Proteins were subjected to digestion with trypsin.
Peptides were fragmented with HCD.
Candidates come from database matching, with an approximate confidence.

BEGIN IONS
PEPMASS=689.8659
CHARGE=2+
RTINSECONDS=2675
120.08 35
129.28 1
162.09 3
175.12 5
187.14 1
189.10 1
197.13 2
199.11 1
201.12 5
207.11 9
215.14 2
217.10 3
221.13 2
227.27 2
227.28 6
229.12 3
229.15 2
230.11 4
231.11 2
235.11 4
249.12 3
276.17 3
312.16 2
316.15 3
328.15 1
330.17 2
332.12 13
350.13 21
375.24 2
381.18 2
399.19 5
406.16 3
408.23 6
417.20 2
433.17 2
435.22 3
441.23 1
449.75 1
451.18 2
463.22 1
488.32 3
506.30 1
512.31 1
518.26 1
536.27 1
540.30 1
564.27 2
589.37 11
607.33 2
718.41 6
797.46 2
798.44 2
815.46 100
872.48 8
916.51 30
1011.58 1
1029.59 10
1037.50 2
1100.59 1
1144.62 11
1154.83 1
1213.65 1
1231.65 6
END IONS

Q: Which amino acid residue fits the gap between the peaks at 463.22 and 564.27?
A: Delta = 101.05; match: threonine (T) (residue mass 101.05).

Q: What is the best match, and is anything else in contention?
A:
1. FSDLTPETLVTR (secure, 99%)

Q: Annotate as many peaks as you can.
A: F immonium at 120.08, y1 at 175.12, LT-CO internal at 187.14, LT-H2O internal at 197.13, TP internal at 199.11, VT internal at 201.12, a2 at 207.11, LT internal at 215.14, b2-H2O at 217.10, DL internal at 229.12, b2 at 235.11, y2 at 276.17, DLT-H2O internal at 312.16, SDL internal at 316.15, TPE internal at 328.15, DLT internal at 330.17, b3-H2O at 332.12, b3 at 350.13, y3 at 375.24, y7++ at 408.23, SDLT internal at 417.20, a4 at 435.22, LTPE internal at 441.23, y8-H2O++ at 449.75, b4 at 463.22, y4 at 488.32, y9-H2O++ at 506.30, a5 at 536.27, PETLV internal at 540.30, b5 at 564.27, y5 at 589.37, y11-H2O++ at 607.33, y6 at 718.41, y7-H2O at 797.46, y7-NH3 at 798.44, y7 at 815.46, y8 at 916.51, y9-H2O at 1011.58, y9 at 1029.59, y10 at 1144.62, y11-H2O at 1213.65, y11 at 1231.65

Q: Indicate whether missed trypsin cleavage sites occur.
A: None present.

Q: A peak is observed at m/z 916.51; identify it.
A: The m/z 916.51 peak is y8, meaning the last 8 residues (TPETLVTR), charge 1+.